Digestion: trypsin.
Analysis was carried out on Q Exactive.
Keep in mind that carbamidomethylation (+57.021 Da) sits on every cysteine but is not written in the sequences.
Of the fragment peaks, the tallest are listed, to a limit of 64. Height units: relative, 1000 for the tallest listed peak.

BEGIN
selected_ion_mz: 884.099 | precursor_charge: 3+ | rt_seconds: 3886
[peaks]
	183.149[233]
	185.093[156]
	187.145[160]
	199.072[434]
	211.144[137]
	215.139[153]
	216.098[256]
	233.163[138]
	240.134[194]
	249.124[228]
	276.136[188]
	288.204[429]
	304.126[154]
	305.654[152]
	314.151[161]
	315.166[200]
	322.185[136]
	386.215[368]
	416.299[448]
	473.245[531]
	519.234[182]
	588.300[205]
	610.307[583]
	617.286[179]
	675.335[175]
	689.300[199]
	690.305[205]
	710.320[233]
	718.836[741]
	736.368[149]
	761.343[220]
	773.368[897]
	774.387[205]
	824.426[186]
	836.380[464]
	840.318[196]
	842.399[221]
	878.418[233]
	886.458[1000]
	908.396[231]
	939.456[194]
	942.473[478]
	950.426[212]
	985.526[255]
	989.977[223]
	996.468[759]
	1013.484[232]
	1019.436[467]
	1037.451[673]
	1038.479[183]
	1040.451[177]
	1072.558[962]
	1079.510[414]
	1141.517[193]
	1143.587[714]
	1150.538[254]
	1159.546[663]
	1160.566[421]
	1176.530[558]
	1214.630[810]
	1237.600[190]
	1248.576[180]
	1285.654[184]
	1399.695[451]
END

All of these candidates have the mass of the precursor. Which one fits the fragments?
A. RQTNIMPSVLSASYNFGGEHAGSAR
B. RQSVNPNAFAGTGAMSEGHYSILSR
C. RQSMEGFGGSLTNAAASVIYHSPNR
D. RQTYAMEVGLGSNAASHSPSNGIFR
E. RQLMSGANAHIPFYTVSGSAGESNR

C, peptide RQSMEGFGGSLTNAAASVIYHSPNR.

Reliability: confident
Assignments:
185.09  internal-SP
187.15  internal-LT-CO
215.14  internal-LT
216.10  internal-QS
305.65  y5++
315.17  internal-GGSL
386.22  y3
473.25  y4
519.23  b10++
610.31  y5
617.29  b12-H2O++
689.30  b6
710.32  b14-NH3++
718.84  b14++
773.37  y6
836.38  b7
878.42  p-NH3+++
886.46  y7
939.46  b19++
950.43  b9
985.53  y8
1019.44  b10-H2O
1037.45  b10
1072.56  y9
1143.59  y10
1150.54  b11
1214.63  y11
1285.65  y12
1399.70  y13